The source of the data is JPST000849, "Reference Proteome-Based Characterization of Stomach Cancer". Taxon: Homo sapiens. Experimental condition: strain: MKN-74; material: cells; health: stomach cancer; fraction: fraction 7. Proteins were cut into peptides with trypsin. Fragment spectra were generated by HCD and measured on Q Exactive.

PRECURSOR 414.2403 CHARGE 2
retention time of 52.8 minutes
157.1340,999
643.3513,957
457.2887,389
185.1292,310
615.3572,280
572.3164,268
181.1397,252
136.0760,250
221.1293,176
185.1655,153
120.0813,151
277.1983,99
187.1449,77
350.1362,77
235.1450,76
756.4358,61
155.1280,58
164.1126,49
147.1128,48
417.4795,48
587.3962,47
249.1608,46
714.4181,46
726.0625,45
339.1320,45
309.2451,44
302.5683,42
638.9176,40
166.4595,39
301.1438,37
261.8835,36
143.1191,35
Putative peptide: AIADYLR[Label:13C(6)]
Conf.: very likely, 85%
Next best: ALADYIR[Label:13C(6)] - long shot, 10%
The sequence fits with Ile and with Leu.
Mods: a heavy SILAC label on R7
Molecular formula: C31[13C]6H60N10O11
Error: +1.9 ppm
Matched intensity: 70%
Precursor neutral mass: 826.466 Da
Residues the ladder does not order: Y5-L6
Matched peaks for the leading candidate: immonium Y 136.0760 | a2 157.1340 | y1-NH3 164.1126 | y1 181.1397 | b2 185.1292 | y2-NH3 277.1983 | internal ADY 350.1362 | y3 457.2887 | y4 572.3164 | y5 643.3513 | y6 756.4358